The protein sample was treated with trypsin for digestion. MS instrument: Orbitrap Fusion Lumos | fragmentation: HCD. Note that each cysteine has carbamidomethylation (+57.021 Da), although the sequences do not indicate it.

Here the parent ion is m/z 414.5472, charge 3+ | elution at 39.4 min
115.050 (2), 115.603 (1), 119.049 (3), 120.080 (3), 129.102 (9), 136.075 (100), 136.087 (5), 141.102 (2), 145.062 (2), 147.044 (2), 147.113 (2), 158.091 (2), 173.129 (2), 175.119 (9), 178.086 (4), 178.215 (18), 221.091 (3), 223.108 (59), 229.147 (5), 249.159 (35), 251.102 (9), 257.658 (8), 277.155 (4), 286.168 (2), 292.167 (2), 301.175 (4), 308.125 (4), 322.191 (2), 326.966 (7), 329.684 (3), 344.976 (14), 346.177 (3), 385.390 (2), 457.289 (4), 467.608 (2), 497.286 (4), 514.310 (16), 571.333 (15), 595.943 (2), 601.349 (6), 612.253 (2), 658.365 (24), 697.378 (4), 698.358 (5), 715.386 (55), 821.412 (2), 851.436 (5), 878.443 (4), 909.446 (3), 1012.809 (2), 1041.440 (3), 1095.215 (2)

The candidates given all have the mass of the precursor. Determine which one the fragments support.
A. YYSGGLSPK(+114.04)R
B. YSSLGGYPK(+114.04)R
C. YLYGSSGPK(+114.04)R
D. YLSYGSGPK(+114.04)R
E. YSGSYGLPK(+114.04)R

Choose D, YLSYGSGPK(+114.04)R.

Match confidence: almost certain
Interpreted peaks: immonium Y at 136.08; int(GS) at 145.06; y1-NH3 at 158.09; y1 at 175.12; int(YG) at 221.09; int(SY-CO) at 223.11; a2 at 249.16; int(SY) at 251.10; y3^2+ at 257.66; b2 at 277.16; y4^2+ at 286.17; int(SYG) at 308.13; y5^2+ at 329.68; b3-H2O at 346.18; y3-NH3 at 497.29; y3 at 514.31; y4 at 571.33; y5 at 658.37; y6-H2O at 697.38; y6-NH3 at 698.36; y6 at 715.39; y7 at 878.44